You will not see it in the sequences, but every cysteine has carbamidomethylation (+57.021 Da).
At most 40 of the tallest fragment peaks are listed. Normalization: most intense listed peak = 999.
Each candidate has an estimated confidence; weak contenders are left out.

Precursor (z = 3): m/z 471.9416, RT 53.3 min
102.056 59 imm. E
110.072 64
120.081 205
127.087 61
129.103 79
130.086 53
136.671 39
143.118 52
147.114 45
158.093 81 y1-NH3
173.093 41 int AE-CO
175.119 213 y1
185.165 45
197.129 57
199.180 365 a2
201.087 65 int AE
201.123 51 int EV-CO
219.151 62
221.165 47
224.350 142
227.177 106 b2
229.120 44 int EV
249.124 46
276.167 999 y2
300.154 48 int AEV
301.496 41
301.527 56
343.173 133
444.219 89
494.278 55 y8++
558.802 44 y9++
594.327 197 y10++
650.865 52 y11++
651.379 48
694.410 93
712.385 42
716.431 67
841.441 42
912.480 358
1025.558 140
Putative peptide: LLAEVIRDLDTR (99%)
PTMs: none | Chemical formula: C61H108N18O20 | Matched intensity: 53% | Cleavages seen: 6 of 11 | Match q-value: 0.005

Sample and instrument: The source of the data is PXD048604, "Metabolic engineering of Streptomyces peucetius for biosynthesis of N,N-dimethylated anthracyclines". The sample material stems from Streptomyces peucetius subsp. caesius. Digestion of the proteins employed trypsin. Instrument = Q Exactive HF; fragmentation = HCD.